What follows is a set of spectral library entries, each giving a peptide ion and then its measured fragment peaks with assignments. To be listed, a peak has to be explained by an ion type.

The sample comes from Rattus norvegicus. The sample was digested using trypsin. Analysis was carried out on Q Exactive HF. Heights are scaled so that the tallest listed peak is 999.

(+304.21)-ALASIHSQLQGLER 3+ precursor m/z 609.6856
110.071 999 immonium H
175.119 204 y1
185.128 45 internal LA
225.098 43 internal HS
305.214 92 intact tag
348.257 44 a1
376.251 70 b1
449.276 103 b6^2
489.335 164 b2
492.794 71 b7^2
525.277 100 y9-18^2
534.282 126 y9^2
547.818 83 b8-18^2
556.822 46 b8^2
560.372 181 b3
602.326 124 y5
613.362 52 b9^2
619.411 42 a4
629.392 171 b4-18
647.404 508 b4
715.409 217 y6
732.493 84 a5
742.477 143 b5-18
760.487 346 b5
826.442 52 y7-17
843.468 176 y7
913.476 51 y8-17
930.499 832 y8
1067.558 386 y9
1180.642 53 y10
1267.678 77 y11
1338.706 56 y12
Confidence: confident, 99%

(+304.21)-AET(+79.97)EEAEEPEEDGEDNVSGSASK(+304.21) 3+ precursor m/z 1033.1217
199.107 56 internal EP-28
227.102 121 internal EP
305.214 60 intact tag
356.145 105 internal EEP
376.251 80 b1
451.319 233 y1
471.171 142 internal PEED
505.293 106 b2
538.351 386 y2
588.331 133 b3-98
609.388 226 y3
657.235 81 internal PEEDGE
696.420 166 y4
717.373 163 b4-98
753.442 423 y5
822.463 95 y6-18
840.473 999 y6
846.415 246 b5-98
917.453 192 b6-98
939.541 123 y7
944.392 180 b5
1015.429 130 b6
1046.495 300 b7-98
1053.581 67 y8
1144.472 233 b7
1168.611 71 y9
1175.537 611 b8-98
1273.515 466 b8
1824.841 81 y15
Confidence: confident, 99%

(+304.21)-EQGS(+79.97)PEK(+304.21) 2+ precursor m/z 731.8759
305.214 214 intact tag
406.261 91 a1
434.256 353 b1
451.319 321 y1
562.315 212 b2
619.336 128 b3
677.414 999 y3
688.357 949 b4-98
746.436 114 y4-98
803.457 213 y5-98
931.522 72 y6-98
1462.741 600 p
Confidence: confident, 99%